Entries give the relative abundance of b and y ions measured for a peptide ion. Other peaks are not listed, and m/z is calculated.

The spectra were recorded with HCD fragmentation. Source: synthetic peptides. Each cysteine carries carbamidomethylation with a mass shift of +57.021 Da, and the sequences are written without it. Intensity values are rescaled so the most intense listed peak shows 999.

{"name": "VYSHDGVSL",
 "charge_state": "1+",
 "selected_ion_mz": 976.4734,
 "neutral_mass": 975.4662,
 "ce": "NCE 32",
 "mass_to_charge": [263.139,487.230,490.251,602.257,627.310,659.278,714.342,758.347,845.379,877.405],
 "ab": [60,270,40,659,549,999,340,839,220,120],
 "assignment": ["b2+","b4+","y5+","b5+","y6+","b6+","y7+","b7+","b8+","y8+"]}

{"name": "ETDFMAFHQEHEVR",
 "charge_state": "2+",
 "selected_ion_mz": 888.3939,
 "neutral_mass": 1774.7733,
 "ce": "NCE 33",
 "mass_to_charge": [175.119,231.098,274.187,346.124,403.230,467.728,493.193,540.289,541.262,576.781,624.233,642.301,669.331,687.283,695.271,715.835,751.804,773.349,797.390,823.873,842.339,934.449,979.398,1081.517,1107.456,1152.554,1236.499,1283.595,1373.558,1430.663,1502.600,1545.690,1601.669],
 "ab": [340,50,599,400,180,290,210,470,210,220,90,190,350,10,130,320,20,110,639,70,30,999,90,679,60,719,50,270,30,40,40,50,20],
 "assignment": ["y1+","b2+","y2+","b3+","y3+","y7++","b4+","y4+","y8++","y9++","b5+","y10++","y5+","b11++","b6+","y11++","b12++","y12++","y6+","y13++","b7+","y7+","b8+","y8+","b9+","y9+","b10+","y10+","b11+","y11+","b12+","y12+","b13+"]}

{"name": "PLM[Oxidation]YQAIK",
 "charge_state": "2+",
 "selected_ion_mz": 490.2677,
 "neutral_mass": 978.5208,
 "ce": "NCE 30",
 "mass_to_charge": [147.113,211.144,260.197,331.234,358.180,441.741,459.293,521.243,622.356,649.301,720.339,769.391,882.475],
 "ab": [569,889,230,230,380,220,170,120,480,180,460,999,819],
 "assignment": ["y1+","b2+","y2+","y3+","b3+","y7++","y4+","b4+","y5+","b5+","b6+","y6+","y7+"]}

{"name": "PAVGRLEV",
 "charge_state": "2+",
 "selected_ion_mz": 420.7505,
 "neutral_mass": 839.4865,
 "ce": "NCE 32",
 "mass_to_charge": [118.086,169.097,241.148,268.166,362.211,481.288,573.336,672.404,723.415,743.441],
 "ab": [40,310,20,20,30,20,370,669,20,999],
 "assignment": ["y1+","b2+","b5++","b3+","b7++","b5+","y5+","y6+","b7+","y7+"]}